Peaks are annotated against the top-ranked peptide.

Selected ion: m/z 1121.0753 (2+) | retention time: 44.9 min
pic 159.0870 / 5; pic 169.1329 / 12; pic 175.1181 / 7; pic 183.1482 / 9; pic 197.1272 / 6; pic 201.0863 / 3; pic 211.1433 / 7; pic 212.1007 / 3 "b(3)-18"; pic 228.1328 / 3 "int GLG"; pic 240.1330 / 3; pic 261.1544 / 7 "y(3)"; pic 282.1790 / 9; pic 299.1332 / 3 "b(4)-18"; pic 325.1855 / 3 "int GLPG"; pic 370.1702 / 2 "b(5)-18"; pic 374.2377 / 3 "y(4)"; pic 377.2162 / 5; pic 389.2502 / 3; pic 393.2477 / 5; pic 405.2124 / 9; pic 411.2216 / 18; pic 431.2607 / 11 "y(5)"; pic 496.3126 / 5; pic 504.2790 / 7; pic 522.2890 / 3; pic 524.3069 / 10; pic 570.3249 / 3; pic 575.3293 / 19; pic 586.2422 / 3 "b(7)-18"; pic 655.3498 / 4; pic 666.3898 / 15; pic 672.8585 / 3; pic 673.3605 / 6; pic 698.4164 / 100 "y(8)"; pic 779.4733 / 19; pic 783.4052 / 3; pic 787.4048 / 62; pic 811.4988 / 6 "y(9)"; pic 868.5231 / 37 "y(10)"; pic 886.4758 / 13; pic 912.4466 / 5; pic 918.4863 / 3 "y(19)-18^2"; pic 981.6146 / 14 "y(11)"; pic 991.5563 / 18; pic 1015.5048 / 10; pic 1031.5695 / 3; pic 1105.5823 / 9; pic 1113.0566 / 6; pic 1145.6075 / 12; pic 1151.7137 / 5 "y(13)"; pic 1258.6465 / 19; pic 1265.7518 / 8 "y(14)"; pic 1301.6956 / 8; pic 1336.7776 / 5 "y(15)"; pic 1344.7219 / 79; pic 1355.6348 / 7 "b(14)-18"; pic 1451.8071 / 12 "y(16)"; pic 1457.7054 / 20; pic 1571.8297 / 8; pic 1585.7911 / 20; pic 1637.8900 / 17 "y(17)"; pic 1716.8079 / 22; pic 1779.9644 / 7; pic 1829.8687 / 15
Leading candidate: TGASASEWDANGLIGLPGLGLGGK
Assignment confidence: 99%
Mods: none; Calculated monoisotopic mass: 2240.1437 Da; Mass error: -3.4 ppm; Intensity explained: 32%; Cleavages seen: 12 of 23; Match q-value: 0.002

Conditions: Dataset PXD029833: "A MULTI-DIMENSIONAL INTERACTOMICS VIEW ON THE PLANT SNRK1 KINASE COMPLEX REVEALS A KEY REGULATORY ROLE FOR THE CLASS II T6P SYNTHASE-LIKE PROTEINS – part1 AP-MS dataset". Sample species: Arabidopsis thaliana. The proteins had been digested by trypsin.